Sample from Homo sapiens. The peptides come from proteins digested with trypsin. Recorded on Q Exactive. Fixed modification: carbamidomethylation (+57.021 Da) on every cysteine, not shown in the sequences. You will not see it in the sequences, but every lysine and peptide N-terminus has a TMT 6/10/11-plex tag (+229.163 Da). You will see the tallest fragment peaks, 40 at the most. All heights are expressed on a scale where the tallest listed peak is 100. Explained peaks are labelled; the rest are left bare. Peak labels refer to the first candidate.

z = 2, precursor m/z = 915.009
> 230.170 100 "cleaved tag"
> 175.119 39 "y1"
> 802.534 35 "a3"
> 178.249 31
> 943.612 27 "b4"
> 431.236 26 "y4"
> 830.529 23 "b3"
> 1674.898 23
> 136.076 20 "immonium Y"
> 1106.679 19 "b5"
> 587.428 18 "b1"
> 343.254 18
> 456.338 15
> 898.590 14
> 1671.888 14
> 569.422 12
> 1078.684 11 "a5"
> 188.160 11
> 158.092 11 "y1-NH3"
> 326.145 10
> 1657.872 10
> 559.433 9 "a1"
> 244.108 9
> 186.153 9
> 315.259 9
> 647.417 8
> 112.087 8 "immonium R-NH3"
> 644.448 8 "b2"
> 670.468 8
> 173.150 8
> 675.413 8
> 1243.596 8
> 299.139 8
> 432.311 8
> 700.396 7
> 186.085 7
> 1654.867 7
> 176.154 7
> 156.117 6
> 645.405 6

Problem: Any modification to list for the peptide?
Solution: Nope.

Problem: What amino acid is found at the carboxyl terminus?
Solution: Arginine, i.e. R.

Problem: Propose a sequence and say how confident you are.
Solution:
* KGWLYYEAGQR, 99%